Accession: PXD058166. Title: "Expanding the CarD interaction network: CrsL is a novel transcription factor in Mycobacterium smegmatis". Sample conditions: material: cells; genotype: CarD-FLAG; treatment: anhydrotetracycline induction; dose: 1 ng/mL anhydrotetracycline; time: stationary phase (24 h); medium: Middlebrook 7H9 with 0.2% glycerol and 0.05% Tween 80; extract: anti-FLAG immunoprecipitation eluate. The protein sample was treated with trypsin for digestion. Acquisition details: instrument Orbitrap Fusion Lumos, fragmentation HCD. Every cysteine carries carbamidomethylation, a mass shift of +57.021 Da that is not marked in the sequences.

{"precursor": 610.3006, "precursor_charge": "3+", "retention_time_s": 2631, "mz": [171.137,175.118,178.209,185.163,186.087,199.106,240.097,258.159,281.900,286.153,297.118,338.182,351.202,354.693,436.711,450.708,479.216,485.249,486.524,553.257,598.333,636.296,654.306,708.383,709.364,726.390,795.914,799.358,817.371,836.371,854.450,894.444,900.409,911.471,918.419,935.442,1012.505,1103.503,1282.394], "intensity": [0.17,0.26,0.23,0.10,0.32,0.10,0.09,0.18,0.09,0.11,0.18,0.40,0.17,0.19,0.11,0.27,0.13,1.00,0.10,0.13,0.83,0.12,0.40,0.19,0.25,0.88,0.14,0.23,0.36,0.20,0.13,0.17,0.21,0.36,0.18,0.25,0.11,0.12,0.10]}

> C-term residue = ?
R, arginine.

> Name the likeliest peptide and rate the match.
TPGPVSDYTGQQIFYR (99%)

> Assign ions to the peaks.
175.118 -> y1+ | 338.182 -> y2+ | 485.249 -> y3+ | 598.333 -> y4+ | 726.390 -> y5+ | 854.450 -> y6+ | 911.471 -> y7+ | 199.106 -> b2+ | 654.306 -> b7+ | 817.371 -> b8+ | 918.419 -> b9+ | 1103.503 -> b11+ | 709.364 -> y5-NH3+ | 894.444 -> y7-NH3+ | 636.296 -> b7-H2O+ | 799.358 -> b8-H2O+ | 900.409 -> b9-H2O+ | 186.087 -> GQ internal | 351.202 -> PGPV internal | 553.257 -> PGPVSD internal

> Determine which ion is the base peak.
The ion y3+ gives the peak at m/z 485.249; it corresponds to the last 3 residues (FYR), charge 1+.

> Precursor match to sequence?
Error in ppm: +0.4 (calculated m/z 610.3003).